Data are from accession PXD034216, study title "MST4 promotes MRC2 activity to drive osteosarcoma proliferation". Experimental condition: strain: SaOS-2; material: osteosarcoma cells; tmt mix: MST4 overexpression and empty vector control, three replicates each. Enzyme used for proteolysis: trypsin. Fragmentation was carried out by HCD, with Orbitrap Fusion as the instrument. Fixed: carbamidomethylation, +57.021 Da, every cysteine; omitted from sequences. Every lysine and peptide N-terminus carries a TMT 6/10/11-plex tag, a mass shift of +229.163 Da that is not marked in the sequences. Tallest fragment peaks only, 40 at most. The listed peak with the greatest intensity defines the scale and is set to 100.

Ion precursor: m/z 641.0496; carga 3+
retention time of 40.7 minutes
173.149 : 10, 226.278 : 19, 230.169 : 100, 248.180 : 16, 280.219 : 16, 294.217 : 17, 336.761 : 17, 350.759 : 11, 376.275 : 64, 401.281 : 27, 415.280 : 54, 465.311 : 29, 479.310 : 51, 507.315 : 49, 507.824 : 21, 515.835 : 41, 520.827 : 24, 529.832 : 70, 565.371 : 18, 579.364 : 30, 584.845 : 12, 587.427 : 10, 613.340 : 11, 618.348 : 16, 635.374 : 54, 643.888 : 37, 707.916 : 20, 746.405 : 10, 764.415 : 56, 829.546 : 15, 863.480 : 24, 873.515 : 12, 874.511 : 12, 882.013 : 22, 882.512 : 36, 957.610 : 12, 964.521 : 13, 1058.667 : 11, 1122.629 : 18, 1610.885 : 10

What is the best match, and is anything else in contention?
KLEQTVEQMK [confident, 99%]

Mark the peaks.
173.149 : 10 ?, 226.278 : 19 ?, 230.169 : 100 whole tag, 248.180 : 16 ?, 280.219 : 16 ?, 294.217 : 17 b1++, 336.761 : 17 ?, 350.759 : 11 b2++, 376.275 : 64 y1, 401.281 : 27 ?, 415.280 : 54 b3++, 465.311 : 29 ?, 479.310 : 51 b4++, 507.315 : 49 y2, 507.824 : 21 ?, 515.835 : 41 ?, 520.827 : 24 b5-H2O++, 529.832 : 70 b5++, 565.371 : 18 ?, 579.364 : 30 b6++, 584.845 : 12 ?, 587.427 : 10 b1, 613.340 : 11 ?, 618.348 : 16 y3-NH3, 635.374 : 54 y3, 643.888 : 37 b7++, 707.916 : 20 b8++, 746.405 : 10 y4-H2O, 764.415 : 56 y4, 829.546 : 15 b3, 863.480 : 24 y5, 873.515 : 12 ?, 874.511 : 12 ?, 882.013 : 22 ?, 882.512 : 36 ?, 957.610 : 12 b4, 964.521 : 13 y6, 1058.667 : 11 b5, 1122.629 : 18 ?, 1610.885 : 10 ?

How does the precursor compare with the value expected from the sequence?
The theoretical value, m/z 641.0514, yields a relative error of -2.8 ppm.